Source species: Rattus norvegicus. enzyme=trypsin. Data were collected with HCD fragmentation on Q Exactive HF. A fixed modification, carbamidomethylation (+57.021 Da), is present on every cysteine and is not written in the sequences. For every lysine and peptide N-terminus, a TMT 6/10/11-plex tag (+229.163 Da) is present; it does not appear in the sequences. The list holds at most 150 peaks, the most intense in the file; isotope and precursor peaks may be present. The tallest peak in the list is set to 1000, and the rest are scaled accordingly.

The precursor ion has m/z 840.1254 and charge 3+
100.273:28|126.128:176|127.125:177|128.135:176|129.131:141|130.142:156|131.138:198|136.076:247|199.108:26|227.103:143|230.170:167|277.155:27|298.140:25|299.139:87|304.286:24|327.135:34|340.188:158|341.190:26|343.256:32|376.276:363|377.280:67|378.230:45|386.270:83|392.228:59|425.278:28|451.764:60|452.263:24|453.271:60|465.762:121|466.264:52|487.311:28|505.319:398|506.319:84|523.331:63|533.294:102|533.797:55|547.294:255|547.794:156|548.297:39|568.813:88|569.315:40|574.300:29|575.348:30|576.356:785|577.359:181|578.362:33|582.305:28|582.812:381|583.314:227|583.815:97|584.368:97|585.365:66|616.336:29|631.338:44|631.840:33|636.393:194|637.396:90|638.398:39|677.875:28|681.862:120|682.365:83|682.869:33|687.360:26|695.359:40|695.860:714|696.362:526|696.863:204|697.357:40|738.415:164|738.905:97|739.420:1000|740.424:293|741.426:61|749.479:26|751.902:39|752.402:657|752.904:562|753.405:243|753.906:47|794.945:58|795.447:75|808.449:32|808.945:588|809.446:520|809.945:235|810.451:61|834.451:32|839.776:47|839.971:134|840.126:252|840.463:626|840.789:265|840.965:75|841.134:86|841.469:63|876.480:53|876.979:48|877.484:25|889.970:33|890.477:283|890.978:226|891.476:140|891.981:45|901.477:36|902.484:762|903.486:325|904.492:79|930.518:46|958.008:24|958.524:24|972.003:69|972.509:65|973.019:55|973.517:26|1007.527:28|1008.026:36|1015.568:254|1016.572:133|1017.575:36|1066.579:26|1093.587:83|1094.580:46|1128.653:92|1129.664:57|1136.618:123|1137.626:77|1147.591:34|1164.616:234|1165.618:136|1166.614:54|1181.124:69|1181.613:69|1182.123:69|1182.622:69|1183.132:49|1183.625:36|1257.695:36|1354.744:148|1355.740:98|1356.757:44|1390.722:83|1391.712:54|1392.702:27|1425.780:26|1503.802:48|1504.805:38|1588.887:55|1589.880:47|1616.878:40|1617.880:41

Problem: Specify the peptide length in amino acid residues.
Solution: A total of 16 residues.

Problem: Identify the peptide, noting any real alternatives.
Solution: RHPYFYAPELLYYAEK
Match confidence: 99%

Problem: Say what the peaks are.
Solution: 739.420 y4; 576.356 y3; 902.484 y5; 695.860 b9++; 752.402 b10++; 840.463 precursor+++ 13C; 808.945 b11++; 752.904 b10++ 13C; 696.362 b9++ 13C; 809.446 b11++ 13C; 505.319 y2; 582.812 b7++; 376.276 y1; 903.486 y5 13C; 740.424 y4 13C; 890.477 b12++; 547.294 b6++; 1015.568 y6; 840.126 precursor+++; 136.076 Imm-Y; 753.405 b10++ 13C2; 809.945 b11++ 13C2; 1164.616 b7; 583.314 b7++ 13C; 890.978 b12++ 13C; 696.863 b9++ 13C2; 131.138 reporter ion; 577.359 y3 13C; 127.125 reporter ion; 128.135 reporter ion; 126.128 reporter ion; 230.170 cleaved tag; 340.188 int PEL; 130.142 reporter ion; 547.794 b6++ 13C; 1354.744 y9; 227.103 int PE; 129.131 reporter ion; 891.476 b12++ 13C2; 1165.618 b7 13C; 1016.572 y6 13C; 1136.618 a7; 465.762 b5++; 1355.740 y9 13C; 583.815 b7++ 13C2; 1128.653 y7; 299.139 int YY-CO; 506.319 y2 13C; 1093.587 b6; 386.270 b1; 1390.722 b9; 904.492 y5 13C2; 1137.626 a7 13C; 972.003 b13++; 377.280 y1 13C; 972.509 b13++ 13C; 523.331 b2; 741.426 y4 13C2; 810.451 b11++ 13C3; 453.271 int PELL; 392.228 b4++; 1129.664 y7 13C; 1588.887 a11; 973.019 b13++ 13C2; 1166.614 b7 13C2; 466.264 b5++ 13C; 1503.802 b10; 1589.880 a11 13C; 753.906 b10++ 13C3; 930.518 b5; 891.981 b12++ 13C3; 631.338 b8++; 1617.880 b11 13C; 1616.878 b11; 548.297 b6++ 13C2; 1504.805 b10 13C; 1257.695 y8; 1017.575 y6 13C2; 1008.026 b14++ 13C; 327.135 int YY; 1147.591 b7-NH3; 631.840 b8++ 13C; 578.362 y3 13C2; 616.336 int PELLY; 574.300 b7-NH3++; 487.311 y2-H2O; 1007.527 b14++; 677.875 y9++; 277.155 int LY; 1425.780 y10; 199.108 int PE-CO; 973.517 b13++ 13C3; 341.190 int PEL 13C; 298.140 int APE

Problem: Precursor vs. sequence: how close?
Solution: The calculated value is m/z 840.1227, and the resulting error is +3.2 ppm.